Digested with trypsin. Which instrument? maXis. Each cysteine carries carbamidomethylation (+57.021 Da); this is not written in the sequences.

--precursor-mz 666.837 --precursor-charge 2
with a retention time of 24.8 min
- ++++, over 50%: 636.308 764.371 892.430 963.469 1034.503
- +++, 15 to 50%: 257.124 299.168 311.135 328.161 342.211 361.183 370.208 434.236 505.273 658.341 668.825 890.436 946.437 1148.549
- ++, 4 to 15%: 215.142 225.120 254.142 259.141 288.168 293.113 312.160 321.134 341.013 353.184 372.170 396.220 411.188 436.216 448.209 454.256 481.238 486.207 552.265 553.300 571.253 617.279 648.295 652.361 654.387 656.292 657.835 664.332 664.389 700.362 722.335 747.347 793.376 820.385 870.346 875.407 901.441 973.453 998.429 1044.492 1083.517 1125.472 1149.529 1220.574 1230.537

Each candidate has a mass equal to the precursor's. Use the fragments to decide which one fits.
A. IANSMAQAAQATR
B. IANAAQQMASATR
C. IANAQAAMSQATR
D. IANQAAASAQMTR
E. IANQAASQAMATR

The answer is B.

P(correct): 99%
Matched peaks: 257.124 internal-QQ, 259.141 y(2)-NH3, 299.168 b(3), 328.161 internal-AQQ, 342.211 a(4), 353.184 b(4)-NH3, 370.208 b(4), 434.236 y(4), 505.273 y(5), 636.308 y(6), 657.835 p-H2O²⁺, 658.341 p-H2O²⁺+i, 747.347 y(7)-NH3, 764.371 y(7), 875.407 y(8)-NH3, 892.430 y(8), 946.437 y(9)-NH3, 963.469 y(9), 1034.503 y(10), 1148.549 y(11)